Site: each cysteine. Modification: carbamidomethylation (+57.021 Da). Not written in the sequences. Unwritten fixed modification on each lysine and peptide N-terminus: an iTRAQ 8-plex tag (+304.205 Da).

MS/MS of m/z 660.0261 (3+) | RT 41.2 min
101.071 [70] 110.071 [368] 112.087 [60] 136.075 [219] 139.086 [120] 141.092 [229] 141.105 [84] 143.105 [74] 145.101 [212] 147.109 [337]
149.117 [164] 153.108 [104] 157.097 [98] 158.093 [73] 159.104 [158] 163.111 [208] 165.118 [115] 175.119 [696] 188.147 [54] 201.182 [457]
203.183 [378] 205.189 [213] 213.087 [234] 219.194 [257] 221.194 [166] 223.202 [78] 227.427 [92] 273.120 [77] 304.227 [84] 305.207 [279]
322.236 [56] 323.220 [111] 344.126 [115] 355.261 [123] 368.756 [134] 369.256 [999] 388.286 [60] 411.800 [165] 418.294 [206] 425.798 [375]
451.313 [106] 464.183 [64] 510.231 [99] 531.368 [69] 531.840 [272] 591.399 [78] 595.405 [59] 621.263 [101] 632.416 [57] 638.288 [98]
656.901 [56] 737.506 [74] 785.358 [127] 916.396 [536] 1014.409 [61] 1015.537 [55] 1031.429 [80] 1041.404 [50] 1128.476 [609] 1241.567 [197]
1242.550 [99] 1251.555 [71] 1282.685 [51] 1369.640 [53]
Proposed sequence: KLPDMFQGYDR
Confidence: very high
Formula: C75[13C]14H140N22[15N]2O24S
Theoretical neutral mass: 1977.0603 Da
Mass error: -2.0 ppm
Explained intensity: 46%
Backbone bonds with an ion: 8 of 10
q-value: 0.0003
Measured neutral mass: 1977.056 Da
Ion assignments:
m/z 369.256: b1++
m/z 175.119: y1
m/z 1128.476: y9
m/z 916.396: y7
m/z 425.798: b2++
m/z 531.840: b4++
m/z 213.087: internal PD
m/z 136.075: Y immonium
m/z 1241.567: y10
m/z 785.358: y6
m/z 344.126: internal PDM
m/z 621.263: y5-NH3
m/z 510.231: y4
m/z 638.288: y5
m/z 1031.429: y8
m/z 273.120: y2-NH3
m/z 737.506: b1
m/z 158.093: y1-NH3
m/z 101.071: Q immonium
m/z 1014.409: y8-NH3
m/z 112.087: R-NH3 immonium

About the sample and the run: Species: Capra hircus. Sample conditions: strain: Anhui white goat; material: ovary; itraq mix: prepubertal and pubertal ovaries. Digested with trypsin. Data were collected on Q Exactive HF.